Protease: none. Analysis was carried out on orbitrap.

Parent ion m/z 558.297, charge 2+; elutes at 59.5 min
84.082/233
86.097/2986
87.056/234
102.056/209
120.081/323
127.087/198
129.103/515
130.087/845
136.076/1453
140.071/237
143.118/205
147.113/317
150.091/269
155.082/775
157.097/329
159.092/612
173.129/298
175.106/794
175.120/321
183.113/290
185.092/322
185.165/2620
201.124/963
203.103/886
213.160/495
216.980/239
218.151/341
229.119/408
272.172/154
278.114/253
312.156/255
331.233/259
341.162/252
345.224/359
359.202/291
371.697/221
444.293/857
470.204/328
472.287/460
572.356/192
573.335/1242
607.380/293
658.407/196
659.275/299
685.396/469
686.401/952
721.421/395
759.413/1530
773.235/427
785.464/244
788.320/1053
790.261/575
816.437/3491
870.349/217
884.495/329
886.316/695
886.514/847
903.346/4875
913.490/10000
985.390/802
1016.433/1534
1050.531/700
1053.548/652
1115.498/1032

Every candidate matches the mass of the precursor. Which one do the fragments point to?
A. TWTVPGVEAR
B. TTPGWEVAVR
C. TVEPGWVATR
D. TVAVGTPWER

B - TTPGWEVAVR. Matched b and y ions stand at 1 for A, 8 for B, 2 for C and 2 for D.

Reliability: 99%
Fragment matches: y8 913.490, y7 816.437, y6 759.413, y5 573.335, b2 203.103, y4 444.293, a2 175.106, imm W 159.092, y3 345.224, internal PGWE 470.204, b2-H2O 185.092, y1 175.120, internal PGW 341.162, y6-NH3^2 371.697, imm E 102.056